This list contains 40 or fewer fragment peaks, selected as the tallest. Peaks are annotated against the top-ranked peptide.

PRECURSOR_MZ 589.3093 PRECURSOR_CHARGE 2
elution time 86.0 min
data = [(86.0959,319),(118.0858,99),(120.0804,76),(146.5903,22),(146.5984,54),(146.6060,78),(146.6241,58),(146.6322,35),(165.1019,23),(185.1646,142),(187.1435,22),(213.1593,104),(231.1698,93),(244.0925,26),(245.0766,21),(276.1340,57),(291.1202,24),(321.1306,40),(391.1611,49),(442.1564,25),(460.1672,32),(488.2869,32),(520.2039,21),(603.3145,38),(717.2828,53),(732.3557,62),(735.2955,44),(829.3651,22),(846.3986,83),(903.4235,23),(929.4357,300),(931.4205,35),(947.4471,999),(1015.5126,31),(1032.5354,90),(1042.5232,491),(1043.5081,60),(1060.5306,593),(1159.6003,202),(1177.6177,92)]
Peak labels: y(1) = 118.09 | y(2) = 231.17 | b(2) = 213.16 | b(4) = 488.29 | b(5) = 603.31 | b(6) = 732.36 | b(7) = 846.40 | b(8) = 947.45 | b(9) = 1060.53 | b(7)-NH3 = 829.37 | b(8)-H2O = 929.44 | b(9)-H2O = 1042.52 | b(9)-NH3 = 1043.51 | a(2) = 185.16 | a(9) = 1032.54 | internal-QD = 244.09 | internal-DE = 245.08 | internal-FQ = 276.13 | internal-FQD = 391.16 | internal-DENT = 460.17 | internal-FQDE = 520.20 | L/I immonium = 86.10 | F immonium = 120.08
ID: VLFQDENTLV
Reliability: 99%
Could also be: none
Modified residues: none
Elemental formula: C53H84N12O18
Calculated mass: 1176.6027 Da
Precursor error: +1.2 ppm
Bonds covered: 7 of 9
Source protein: Denticleless protein homolog (DTL, Q9NZJ0)
Protein positions: 222-231
Species: Homo sapiens
Measured neutral mass: 1176.604 Da

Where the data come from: The sample material stems from Homo sapiens. Experimental condition: run type: fraction series; strain: SK-N-MC expressing HLA-A*02:01; material: cells; health: Ewing sarcoma; treatment: untreated; extract: HLA class I peptides (bb7.2 immunoprecipitation); fraction: 4. There was no protease digestion in this experiment. Measurements were performed with Orbitrap Fusion as the instrument.